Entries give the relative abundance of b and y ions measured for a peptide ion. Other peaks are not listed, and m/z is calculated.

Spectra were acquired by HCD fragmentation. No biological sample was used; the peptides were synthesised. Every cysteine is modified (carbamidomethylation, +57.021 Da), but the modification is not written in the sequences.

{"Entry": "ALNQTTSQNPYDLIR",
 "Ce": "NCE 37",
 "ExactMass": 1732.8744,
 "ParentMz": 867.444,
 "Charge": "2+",
 "ions": {"175.119": [460, "y1"],"185.128": [300, "b2"],"288.203": [140, "y2"],"299.171": [180, "b3"],"401.287": [819, "y3"],"427.230": [40, "b4"],"516.314": [170, "y4"],"528.278": [40, "b5"],"679.377": [70, "y5"],"716.357": [30, "b7"],"776.430": [999, "y6"],"890.473": [480, "y7"],"1018.532": [210, "y8"],"1105.564": [559, "y9"],"1206.611": [629, "y10"],"1307.659": [500, "y11"],"1435.718": [80, "y12"],"1549.760": [30, "y13"]}}

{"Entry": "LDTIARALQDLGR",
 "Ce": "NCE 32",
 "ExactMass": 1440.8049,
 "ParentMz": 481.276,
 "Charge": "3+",
 "ions": {"175.119": [50, "y1"],"229.118": [180, "b2"],"232.140": [30, "y2"],"330.166": [40, "b3"],"345.224": [330, "y3"],"460.251": [60, "y4"],"464.770": [30, "y8++"],"500.288": [380, "y9++"],"556.830": [260, "y10++"],"588.310": [60, "y5"],"607.354": [999, "y11++"],"664.868": [739, "y12++"],"701.394": [20, "y6"],"741.425": [20, "b7"],"772.431": [50, "y7"]}}

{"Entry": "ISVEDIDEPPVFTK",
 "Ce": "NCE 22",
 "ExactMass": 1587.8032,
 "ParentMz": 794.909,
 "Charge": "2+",
 "ions": {"147.113": [50, "y1"],"201.123": [140, "b2"],"248.160": [140, "y2"],"300.192": [50, "b3"],"395.229": [420, "y3"],"429.234": [200, "b4"],"494.297": [10, "y4"],"544.261": [300, "b5"],"591.350": [60, "y5"],"645.317": [60, "y11++"],"657.345": [160, "b6"],"688.403": [999, "y6"],"694.851": [230, "y12++"],"738.367": [70, "y13++"],"772.372": [150, "b7"],"817.445": [260, "y7"],"901.415": [240, "b8"],"932.472": [819, "y8"],"998.468": [20, "b9"],"1045.556": [230, "y9"],"1160.583": [400, "y10"],"1194.589": [150, "b11"],"1289.626": [330, "y11"],"1341.657": [50, "b12"],"1388.694": [90, "y12"],"1442.705": [20, "b13"],"1475.726": [50, "y13"]}}

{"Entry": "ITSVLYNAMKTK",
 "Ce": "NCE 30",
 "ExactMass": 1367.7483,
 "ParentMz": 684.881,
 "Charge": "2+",
 "ions": {"147.113": [140, "y1"],"215.139": [539, "b2"],"248.160": [230, "y2"],"302.171": [110, "b3"],"376.255": [160, "y3"],"401.239": [320, "b4"],"484.765": [170, "y8++"],"507.296": [130, "y4"],"514.324": [30, "b5"],"534.299": [140, "y9++"],"577.816": [490, "y10++"],"578.333": [420, "y5"],"628.339": [470, "y11++"],"692.376": [400, "y6"],"855.439": [999, "y7"],"862.467": [20, "b8"],"968.523": [949, "y8"],"1067.592": [240, "y9"],"1154.624": [779, "y10"],"1255.672": [180, "y11"]}}

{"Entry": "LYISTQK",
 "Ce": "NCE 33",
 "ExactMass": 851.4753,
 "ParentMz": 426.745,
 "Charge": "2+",
 "ions": {"147.113": [639, "y1"],"275.171": [270, "y2"],"277.155": [400, "b2"],"376.219": [420, "y3"],"463.251": [719, "y4"],"576.335": [999, "y5"],"739.398": [420, "y6"]}}

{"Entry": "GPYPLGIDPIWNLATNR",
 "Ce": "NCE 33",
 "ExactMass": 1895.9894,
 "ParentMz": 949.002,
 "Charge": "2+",
 "ions": {"155.081": [370, "b2"],"175.119": [50, "y1"],"289.162": [30, "y2"],"318.145": [160, "b3"],"390.210": [80, "y3"],"415.198": [90, "b4"],"461.247": [120, "y4"],"528.282": [70, "b5"],"542.799": [40, "y9++"],"574.331": [60, "y5"],"585.303": [60, "b6"],"600.312": [10, "y10++"],"688.374": [120, "y6"],"698.387": [60, "b7"],"741.907": [20, "y13++"],"790.433": [310, "y14++"],"813.414": [40, "b8"],"871.965": [30, "y15++"],"874.453": [160, "y7"],"987.537": [30, "y8"],"1084.590": [999, "y9"],"1199.617": [370, "y10"],"1312.701": [80, "y11"],"1369.722": [260, "y12"],"1482.806": [70, "y13"],"1579.859": [160, "y14"],"1742.922": [30, "y15"]}}

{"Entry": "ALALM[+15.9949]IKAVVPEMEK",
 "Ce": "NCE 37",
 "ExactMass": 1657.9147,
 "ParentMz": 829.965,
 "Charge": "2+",
 "ions": {"147.113": [310, "y1"],"185.128": [669, "b2"],"256.166": [799, "b3"],"276.155": [160, "y2"],"369.250": [230, "b4"],"407.196": [370, "y3"],"516.285": [130, "b5"],"536.238": [80, "y4"],"629.369": [60, "b6"],"633.291": [999, "y5"],"732.360": [210, "y6"],"831.428": [60, "y7"],"902.465": [130, "y8"],"927.570": [70, "b9"],"1030.560": [110, "y9"]}}

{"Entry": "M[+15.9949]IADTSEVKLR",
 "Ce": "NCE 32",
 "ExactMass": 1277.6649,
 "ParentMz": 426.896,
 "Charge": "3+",
 "ions": {"175.119": [360, "y1"],"208.653": [60, "y3++"],"258.187": [450, "y4++"],"261.127": [120, "b2"],"288.203": [589, "y2"],"322.708": [50, "y5++"],"332.164": [60, "b3"],"366.224": [390, "y6++"],"416.298": [999, "y3"],"416.748": [569, "y7++"],"447.191": [20, "b4"],"474.261": [390, "y8++"],"509.780": [559, "y9++"],"515.366": [859, "y4"],"548.238": [20, "b5"],"566.322": [40, "y10++"],"644.409": [519, "y5"],"731.441": [619, "y6"],"832.489": [340, "y7"],"947.516": [160, "y8"],"1018.553": [60, "y9"]}}

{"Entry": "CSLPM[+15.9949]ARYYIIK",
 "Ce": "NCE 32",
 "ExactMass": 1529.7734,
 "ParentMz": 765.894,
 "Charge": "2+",
 "ions": {"147.113": [999, "y1"],"248.070": [545, "b2"],"260.197": [772, "y2"],"361.154": [272, "b3"],"498.225": [227, "b8++"],"579.757": [182, "b9++"],"585.821": [318, "y9++"],"685.879": [182, "y11++"],"995.444": [182, "b8"],"1158.507": [318, "b9"],"1170.634": [545, "y9"],"1271.591": [726, "b10"],"1384.675": [227, "b11"]}}

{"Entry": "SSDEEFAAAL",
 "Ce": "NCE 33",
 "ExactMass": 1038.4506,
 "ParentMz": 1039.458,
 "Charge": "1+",
 "ions": {"132.102": [70, "y1"],"175.071": [190, "b2"],"203.139": [190, "y2"],"274.176": [110, "y3"],"290.098": [769, "b3"],"419.141": [899, "b4"],"492.282": [40, "y5"],"548.183": [999, "b5"],"695.252": [330, "b6"],"766.289": [420, "b7"],"837.326": [220, "b8"]}}

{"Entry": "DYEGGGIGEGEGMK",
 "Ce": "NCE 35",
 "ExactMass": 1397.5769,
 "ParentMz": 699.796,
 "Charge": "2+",
 "ions": {"147.113": [500, "y1"],"278.153": [60, "y2"],"279.098": [460, "b2"],"335.175": [420, "y3"],"408.140": [60, "b3"],"464.217": [90, "y4"],"521.239": [519, "y5"],"579.205": [60, "b6"],"650.281": [140, "y6"],"707.303": [999, "y7"],"820.387": [120, "y8"],"877.408": [190, "y9"],"934.430": [230, "y10"],"991.451": [669, "y11"],"1120.494": [220, "y12"]}}

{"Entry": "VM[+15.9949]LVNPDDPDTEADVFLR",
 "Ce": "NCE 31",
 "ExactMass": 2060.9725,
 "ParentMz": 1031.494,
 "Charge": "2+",
 "ions": {"175.119": [90, "y1"],"247.111": [949, "b2"],"288.203": [30, "y2"],"360.195": [999, "b3"],"435.271": [90, "y3"],"459.264": [210, "b4"],"534.340": [260, "y4"],"573.307": [110, "b5"],"581.791": [20, "y10++"],"649.367": [50, "y5"],"720.404": [100, "y6"],"745.344": [90, "y13++"],"802.365": [20, "y14++"],"849.446": [40, "y7"],"950.494": [230, "y8"],"1065.521": [30, "y9"],"1162.574": [899, "y10"],"1277.601": [170, "y11"],"1392.628": [60, "y12"],"1489.681": [609, "y13"],"1603.724": [260, "y14"],"1702.792": [50, "y15"],"1815.876": [20, "y16"]}}

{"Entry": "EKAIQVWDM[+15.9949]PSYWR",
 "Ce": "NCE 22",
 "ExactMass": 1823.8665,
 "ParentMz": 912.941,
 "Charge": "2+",
 "ions": {"175.119": [225, "y1"],"258.145": [175, "b2"],"329.182": [325, "b3"],"361.198": [225, "y2"],"442.266": [350, "b4"],"524.262": [100, "y3"],"570.325": [200, "b5"],"669.393": [475, "b6"],"708.346": [500, "y5"],"848.419": [125, "y13++"],"855.382": [774, "y6"],"970.499": [450, "b8"],"1117.535": [175, "b9"],"1156.488": [999, "y8"],"1255.556": [549, "y9"],"1383.615": [575, "y10"],"1496.699": [200, "y11"],"1567.736": [300, "y12"]}}

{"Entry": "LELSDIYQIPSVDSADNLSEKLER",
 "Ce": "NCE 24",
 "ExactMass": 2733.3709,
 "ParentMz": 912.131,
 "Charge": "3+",
 "ions": {"175.119": [10, "y1"],"243.134": [350, "b2"],"356.218": [100, "b3"],"443.250": [40, "b4"],"545.341": [20, "y4"],"558.277": [170, "b5"],"631.323": [20, "y11++"],"671.361": [110, "b6"],"688.836": [20, "y12++"],"738.370": [10, "y13++"],"761.415": [20, "y6"],"781.886": [20, "y14++"],"830.413": [999, "y15++"],"834.424": [50, "b7"],"886.955": [310, "y16++"],"950.984": [230, "y17++"],"962.483": [80, "b8"],"988.542": [30, "y8"],"1032.516": [669, "y18++"],"1075.567": [70, "b9"],"1089.058": [140, "y19++"],"1103.569": [10, "y9"],"1146.571": [120, "y20++"],"1190.087": [220, "y21++"],"1246.629": [140, "y22++"],"1261.638": [30, "y11"],"1311.151": [10, "y23++"],"1376.665": [20, "y12"],"1659.818": [100, "y15"]}}